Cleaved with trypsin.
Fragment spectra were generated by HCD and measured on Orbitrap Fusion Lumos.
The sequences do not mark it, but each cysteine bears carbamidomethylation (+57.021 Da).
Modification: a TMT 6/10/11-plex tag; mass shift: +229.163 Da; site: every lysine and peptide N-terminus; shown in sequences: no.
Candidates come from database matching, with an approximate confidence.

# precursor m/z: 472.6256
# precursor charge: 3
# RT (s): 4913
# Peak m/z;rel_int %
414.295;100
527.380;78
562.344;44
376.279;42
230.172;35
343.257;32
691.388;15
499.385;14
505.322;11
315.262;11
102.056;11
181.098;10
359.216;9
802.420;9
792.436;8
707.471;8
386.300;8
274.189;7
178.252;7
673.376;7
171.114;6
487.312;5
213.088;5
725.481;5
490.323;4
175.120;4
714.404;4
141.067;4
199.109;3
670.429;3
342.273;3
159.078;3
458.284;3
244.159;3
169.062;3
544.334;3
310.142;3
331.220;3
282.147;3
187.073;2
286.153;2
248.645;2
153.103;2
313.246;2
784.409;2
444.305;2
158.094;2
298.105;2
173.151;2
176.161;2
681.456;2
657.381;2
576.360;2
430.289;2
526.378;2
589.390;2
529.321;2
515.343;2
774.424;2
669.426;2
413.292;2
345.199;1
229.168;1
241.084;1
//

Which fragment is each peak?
{"y1": 376.279, "y2": 505.322, "y3": 562.344, "y4": 691.388, "y5": 792.436, "b1": 343.257, "b2": 414.295, "b3": 527.380, "b5": 725.481, "y2-H2O": 487.312, "y2-H2O²⁺": 244.159, "y3-H2O": 544.334, "y4-H2O": 673.376, "y5-H2O": 774.424, "b5-H2O": 707.471, "a1": 315.262, "a2": 386.300, "a3": 499.385, "EG-CO internal": 159.078, "EG-H2O internal": 169.062, "PT-CO internal": 171.114, "PT-H2O internal": 181.098, "EG internal": 187.073, "PT internal": 199.109, "imm. E": 102.056, "whole tag": 230.172}

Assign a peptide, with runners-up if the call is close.
IAIPTEGEK [high, 99%]

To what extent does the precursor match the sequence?
Theoretical m/z = 472.6219, thus error = +7.9 ppm.

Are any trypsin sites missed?
Count: 0.

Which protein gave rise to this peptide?
Dinitrogenase iron-molybdenum cofactor biosynthesis protein (Dhaf_2758, B8FWH1), residues 5 to 13.